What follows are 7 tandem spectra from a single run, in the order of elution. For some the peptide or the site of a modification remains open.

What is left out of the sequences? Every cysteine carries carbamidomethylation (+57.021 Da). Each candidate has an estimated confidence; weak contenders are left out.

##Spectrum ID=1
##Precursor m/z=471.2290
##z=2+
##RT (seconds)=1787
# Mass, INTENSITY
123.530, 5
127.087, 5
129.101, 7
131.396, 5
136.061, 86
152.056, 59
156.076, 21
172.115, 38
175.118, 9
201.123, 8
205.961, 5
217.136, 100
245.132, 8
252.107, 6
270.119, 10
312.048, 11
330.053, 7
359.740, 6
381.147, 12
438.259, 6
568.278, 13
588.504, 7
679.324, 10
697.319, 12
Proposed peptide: unknown
Neutral mass: 940.443 Da

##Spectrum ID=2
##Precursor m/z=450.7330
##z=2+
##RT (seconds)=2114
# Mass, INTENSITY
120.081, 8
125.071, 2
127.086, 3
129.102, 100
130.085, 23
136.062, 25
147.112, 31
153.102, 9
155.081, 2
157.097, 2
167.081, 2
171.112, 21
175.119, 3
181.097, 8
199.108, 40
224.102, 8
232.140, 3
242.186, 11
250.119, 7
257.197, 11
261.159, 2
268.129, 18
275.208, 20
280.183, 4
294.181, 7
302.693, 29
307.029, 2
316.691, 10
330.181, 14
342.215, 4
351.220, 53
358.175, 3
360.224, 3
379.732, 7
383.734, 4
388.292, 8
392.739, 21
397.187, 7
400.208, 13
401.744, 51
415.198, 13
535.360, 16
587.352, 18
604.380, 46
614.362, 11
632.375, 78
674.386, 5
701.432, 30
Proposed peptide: TPS[Phospho]FLKK (98%)
Mods: phosphorylation on S3
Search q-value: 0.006
Neutral mass: 899.451 Da
Fragment ions:
147.112  y(1)
275.208  y(2)
388.292  y(3)
535.360  y(4)
400.208  y(6)++
199.108  b(2)
129.102  y(1)-H2O
130.085  y(1)-NH3
257.197  y(2)-H2O
604.380  y(5)-H3PO4
302.693  y(5)-H3PO4++
701.432  y(6)-H3PO4
351.220  y(6)-H3PO4++
181.097  b(2)-H2O
268.129  b(3)-H3PO4
415.198  b(4)-H3PO4
171.112  a(2)
401.744  p-H3PO4++
242.186  int. LK
261.159  int. FL
120.081  immonium F

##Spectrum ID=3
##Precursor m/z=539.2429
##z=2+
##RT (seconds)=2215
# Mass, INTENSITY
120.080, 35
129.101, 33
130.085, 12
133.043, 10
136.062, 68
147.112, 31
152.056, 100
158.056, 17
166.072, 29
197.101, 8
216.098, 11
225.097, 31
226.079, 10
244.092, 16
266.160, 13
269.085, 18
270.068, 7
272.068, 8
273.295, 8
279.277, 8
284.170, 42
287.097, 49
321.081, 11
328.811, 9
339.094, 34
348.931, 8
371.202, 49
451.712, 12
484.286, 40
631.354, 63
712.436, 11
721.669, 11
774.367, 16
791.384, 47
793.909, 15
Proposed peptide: not identified
Neutral mass: 1076.471 Da

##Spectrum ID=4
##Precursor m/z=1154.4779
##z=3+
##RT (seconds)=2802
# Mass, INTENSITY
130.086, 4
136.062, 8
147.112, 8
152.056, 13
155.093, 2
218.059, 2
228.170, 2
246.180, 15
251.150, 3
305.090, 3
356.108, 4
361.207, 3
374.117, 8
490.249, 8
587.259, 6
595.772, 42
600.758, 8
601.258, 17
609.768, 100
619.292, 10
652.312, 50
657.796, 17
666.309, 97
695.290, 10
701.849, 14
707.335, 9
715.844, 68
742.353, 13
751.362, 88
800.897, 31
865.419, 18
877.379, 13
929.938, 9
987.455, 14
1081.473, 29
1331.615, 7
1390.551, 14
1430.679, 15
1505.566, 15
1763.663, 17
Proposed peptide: no reliable match
Neutral mass: 3460.412 Da

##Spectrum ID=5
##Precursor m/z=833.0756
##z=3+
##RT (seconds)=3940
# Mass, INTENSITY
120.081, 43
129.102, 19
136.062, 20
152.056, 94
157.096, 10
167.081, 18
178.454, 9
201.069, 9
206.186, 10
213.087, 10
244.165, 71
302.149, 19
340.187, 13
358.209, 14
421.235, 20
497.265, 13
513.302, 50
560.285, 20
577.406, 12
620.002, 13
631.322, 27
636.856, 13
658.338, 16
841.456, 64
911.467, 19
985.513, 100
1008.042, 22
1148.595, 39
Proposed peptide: not identified
Neutral mass: 2496.205 Da

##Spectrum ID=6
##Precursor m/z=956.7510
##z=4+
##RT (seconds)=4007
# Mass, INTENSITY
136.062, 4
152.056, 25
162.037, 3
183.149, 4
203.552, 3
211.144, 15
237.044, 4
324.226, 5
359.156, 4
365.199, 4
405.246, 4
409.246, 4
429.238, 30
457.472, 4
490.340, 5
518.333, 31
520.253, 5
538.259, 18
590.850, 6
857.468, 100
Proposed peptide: none found
Neutral mass: 3822.975 Da

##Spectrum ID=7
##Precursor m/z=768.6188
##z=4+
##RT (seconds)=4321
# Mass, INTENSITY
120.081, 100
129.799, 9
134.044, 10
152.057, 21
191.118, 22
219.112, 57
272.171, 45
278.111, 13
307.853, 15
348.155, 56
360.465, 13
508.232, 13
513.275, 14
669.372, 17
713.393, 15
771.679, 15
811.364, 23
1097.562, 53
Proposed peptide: FAELPEFRPEEVLPS[Phospho]PTLQSLATS[Phospho]PR (50%) or FAELPEFRPEEVLPSPT[Phospho]LQSLATS[Phospho]PR (5%)
Neutral mass: 3070.446 Da
Fragment ions under the best match:
272.171  y(2)
811.364  y(7)
219.112  b(2)
348.155  b(3)
513.275  y(5)-H3PO4
713.393  y(7)-H3PO4
191.118  a(2)
120.081  immonium F

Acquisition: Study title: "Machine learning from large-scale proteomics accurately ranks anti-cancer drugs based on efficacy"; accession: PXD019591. The sample originates from Homo sapiens. Recorded for this sample: material: cancer cell line. The proteins had been digested by trypsin. Run on Q Exactive Plus.